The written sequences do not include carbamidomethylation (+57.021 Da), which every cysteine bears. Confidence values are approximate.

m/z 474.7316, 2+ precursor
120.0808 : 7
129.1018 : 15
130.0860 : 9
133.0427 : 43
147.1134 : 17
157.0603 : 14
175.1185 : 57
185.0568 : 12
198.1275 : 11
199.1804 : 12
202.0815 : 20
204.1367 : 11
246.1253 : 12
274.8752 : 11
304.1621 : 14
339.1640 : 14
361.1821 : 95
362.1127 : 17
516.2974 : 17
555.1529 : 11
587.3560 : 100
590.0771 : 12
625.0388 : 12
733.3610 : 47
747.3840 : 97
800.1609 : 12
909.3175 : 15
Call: SNCLLGER
Assignment confidence: near certain, 99%
Other candidates: none in contention
PTMs: only the fixed ones
Theoretical neutral mass: 947.4495 Da
Error: -0.9 ppm
Explained intensity: 64%
Cleavages seen: 5 of 7
Measured neutral mass: 947.449 Da
Annotation:
y1: 175.1185
y2: 304.1621
y3: 361.1821
y5: 587.3560
y6: 747.3840
b2: 202.0815
b3: 362.1127
b2-NH3: 185.0568
C(cam) immonium: 133.0427

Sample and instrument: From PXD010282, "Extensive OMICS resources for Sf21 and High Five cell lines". Organisms in this study: Spodoptera frugiperda and Trichoplusia ni. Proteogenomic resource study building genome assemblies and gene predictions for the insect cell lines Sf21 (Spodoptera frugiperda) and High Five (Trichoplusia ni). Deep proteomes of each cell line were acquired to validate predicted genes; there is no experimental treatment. Sample details: strain: High Five; material: cells; extract: tryptic peptides, high pH reversed-phase prefractionated; method: MaxQuant Andromeda peak list, HCD FTMS. The enzyme used for digestion was trypsin. Charge deconvolution was applied to those fragments whose charge was readable.